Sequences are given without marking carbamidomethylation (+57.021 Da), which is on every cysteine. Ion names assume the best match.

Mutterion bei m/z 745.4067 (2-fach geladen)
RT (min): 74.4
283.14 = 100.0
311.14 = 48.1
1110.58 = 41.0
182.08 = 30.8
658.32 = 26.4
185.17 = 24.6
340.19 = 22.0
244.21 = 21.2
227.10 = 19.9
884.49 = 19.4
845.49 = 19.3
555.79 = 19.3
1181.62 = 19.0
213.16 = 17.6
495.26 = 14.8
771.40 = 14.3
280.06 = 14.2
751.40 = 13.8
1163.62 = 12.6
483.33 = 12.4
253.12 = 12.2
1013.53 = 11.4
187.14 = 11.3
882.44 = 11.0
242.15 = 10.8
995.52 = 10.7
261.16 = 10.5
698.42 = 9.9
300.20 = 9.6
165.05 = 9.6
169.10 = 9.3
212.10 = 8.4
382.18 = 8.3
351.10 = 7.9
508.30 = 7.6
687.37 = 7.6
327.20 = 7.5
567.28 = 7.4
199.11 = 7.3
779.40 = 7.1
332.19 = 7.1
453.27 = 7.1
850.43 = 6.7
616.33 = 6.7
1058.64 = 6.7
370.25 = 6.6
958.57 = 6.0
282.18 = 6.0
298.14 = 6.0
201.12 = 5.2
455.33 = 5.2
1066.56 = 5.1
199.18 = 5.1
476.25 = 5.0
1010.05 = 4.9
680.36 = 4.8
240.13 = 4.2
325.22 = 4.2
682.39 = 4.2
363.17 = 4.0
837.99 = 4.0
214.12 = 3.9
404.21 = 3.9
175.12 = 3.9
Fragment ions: 404.21: y4+, 567.28: y5+, 680.36: y6+, 751.40: y7+, 882.44: y8+, 995.52: y9+, 1066.56: y10+, 1163.62: y11+, 213.16: b2+, 327.20: b3+, 185.17: a2+
Potential peptides:
* IVNPALMALYAEGK | high
Chemical formula: C68H112N16O19S; Mass error: -1.5 ppm; Share of listed intensity explained: 14%; Residues whose order the peaks leave open: I1-V2, A11-K14

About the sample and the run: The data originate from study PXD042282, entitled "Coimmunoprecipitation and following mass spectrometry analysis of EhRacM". This one is from Entamoeba histolytica HM-1:IMSS. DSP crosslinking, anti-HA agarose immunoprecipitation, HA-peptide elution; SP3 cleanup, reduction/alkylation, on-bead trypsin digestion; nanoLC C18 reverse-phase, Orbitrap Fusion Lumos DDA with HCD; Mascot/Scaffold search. Sample conditions: strain: HM-1:IMSS; material: trophozoites; genotype: empty vector (pEhEx-HA mock); treatment: DSP crosslinking; medium: BIS medium; extract: anti-HA co-immunoprecipitation eluate. Digestion of the proteins employed trypsin. Mass spectrometer: Orbitrap Fusion Lumos.